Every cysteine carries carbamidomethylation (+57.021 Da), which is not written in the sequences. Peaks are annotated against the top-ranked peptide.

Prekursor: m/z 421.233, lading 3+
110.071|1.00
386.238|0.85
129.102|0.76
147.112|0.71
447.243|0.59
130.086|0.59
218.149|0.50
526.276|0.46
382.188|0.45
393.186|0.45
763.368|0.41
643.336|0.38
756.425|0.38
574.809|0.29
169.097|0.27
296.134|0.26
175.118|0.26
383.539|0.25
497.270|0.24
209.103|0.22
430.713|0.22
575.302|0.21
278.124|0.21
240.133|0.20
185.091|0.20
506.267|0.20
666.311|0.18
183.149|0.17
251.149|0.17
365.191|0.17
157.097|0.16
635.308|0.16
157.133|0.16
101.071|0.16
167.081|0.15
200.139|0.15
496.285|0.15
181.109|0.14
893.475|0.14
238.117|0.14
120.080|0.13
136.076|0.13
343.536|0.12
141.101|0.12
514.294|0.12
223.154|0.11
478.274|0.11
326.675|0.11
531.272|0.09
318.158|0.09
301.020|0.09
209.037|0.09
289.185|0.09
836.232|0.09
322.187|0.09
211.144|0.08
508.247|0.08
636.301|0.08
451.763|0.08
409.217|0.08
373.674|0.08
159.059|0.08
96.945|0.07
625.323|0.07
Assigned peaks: H immonium (110.071); y4 (386.238); y1-H2O (129.102); y1 (147.112); y8++ (447.243); y1-NH3 (130.086); y2 (218.149); y10++ (526.276); internal-PSAH (393.186); y6 (643.336); y7 (756.425); y11++ (574.809); internal-PA (169.097); internal-SAH (296.134); y11+++ (383.539); y5-NH3 (497.270); internal-AH (209.103); internal-SAH-H2O (278.124); internal-PAA (240.133); internal-PS (185.091); b5 (506.267); a2 (183.149); internal-HL (251.149); internal-PS-CO (157.097); internal-PSAHLE (635.308); Q immonium (101.071); internal-PS-H2O (167.081); y2-H2O (200.139); internal-AH-CO (181.109); y8 (893.475); internal-PA-CO (141.101); y5 (514.294); internal-HL-CO (223.154); a5 (478.274); y3 (289.185); internal-AHL (322.187); b2 (211.144); internal-HLEQ (508.247); internal-SAHL (409.217); y6-H2O (625.323)
Top hit: LPSAHLEQPAAK
Confidence: almost certain
Chemical formula: C56H92N16O17 | Calculated mass: 1260.6826 Da | Explained intensity: 76% | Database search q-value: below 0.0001 | Protein's organism: Nitrospira moscoviensis | Measured neutral mass: 1260.677 Da

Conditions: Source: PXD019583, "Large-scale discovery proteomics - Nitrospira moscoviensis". In terms of species, the sample is from Nitrospira moscoviensis. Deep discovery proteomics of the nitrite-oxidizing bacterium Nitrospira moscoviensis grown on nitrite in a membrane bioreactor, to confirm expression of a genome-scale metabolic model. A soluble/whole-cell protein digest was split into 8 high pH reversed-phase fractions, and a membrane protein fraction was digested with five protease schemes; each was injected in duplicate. The sample: run type: fraction series; strain: M-1; genome: NZ_CP011801.1; material: cells; medium: NOB mineral salts medium with nitrite; setting: membrane bioreactor, steady state; extract: soluble protein fraction, high pH reversed-phase fractionated; fraction: high pH fraction 8. The proteins were cleaved with trypsin. Acquired on Q Exactive.